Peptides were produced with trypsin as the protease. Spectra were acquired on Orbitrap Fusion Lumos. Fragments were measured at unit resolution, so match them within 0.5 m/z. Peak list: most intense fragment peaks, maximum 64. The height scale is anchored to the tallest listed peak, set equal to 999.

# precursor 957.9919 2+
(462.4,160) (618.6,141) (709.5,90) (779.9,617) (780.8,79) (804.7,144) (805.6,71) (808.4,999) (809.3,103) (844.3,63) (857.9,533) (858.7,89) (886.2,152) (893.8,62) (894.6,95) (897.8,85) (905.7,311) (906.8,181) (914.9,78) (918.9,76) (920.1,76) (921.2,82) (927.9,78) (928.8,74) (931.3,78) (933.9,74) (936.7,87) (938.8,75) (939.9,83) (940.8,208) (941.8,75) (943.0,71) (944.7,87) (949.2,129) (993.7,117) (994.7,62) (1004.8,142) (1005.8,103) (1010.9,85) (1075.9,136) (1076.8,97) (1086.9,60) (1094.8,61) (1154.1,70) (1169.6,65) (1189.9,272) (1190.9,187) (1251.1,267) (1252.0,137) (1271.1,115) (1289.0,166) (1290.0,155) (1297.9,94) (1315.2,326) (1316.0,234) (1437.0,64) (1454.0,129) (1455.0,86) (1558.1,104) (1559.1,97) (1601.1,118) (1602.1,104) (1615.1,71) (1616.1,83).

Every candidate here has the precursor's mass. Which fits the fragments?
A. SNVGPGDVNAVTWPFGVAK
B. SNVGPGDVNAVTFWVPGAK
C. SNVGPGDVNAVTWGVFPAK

Answer: C

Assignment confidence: very strong, 99%
Annotation: [(462.4, "y4"), (618.6, "y6"), (709.5, "b8-NH3"), (779.9, "y15²⁺"), (804.7, "y7"), (805.6, "y7 13C"), (808.4, "y16²⁺"), (857.9, "y17²⁺"), (893.8, "b10-H2O"), (894.6, "b10-NH3"), (905.7, "y8"), (906.8, "y8 13C"), (914.9, "y18²⁺"), (949.2, "prec-H2O²⁺"), (993.7, "b11-NH3"), (994.7, "b11-NH3 13C"), (1004.8, "y9"), (1005.8, "y9 13C"), (1010.9, "b11"), (1075.9, "y10"), (1076.8, "y10 13C"), (1094.8, "b12-NH3"), (1189.9, "y11"), (1190.9, "y11 13C"), (1289.0, "y12"), (1290.0, "y12 13C"), (1297.9, "b13"), (1437.0, "b15-NH3"), (1454.0, "b15"), (1455.0, "b15 13C"), (1558.1, "y15"), (1559.1, "y15 13C"), (1601.1, "b16"), (1602.1, "b16 13C"), (1615.1, "y16"), (1616.1, "y16 13C")]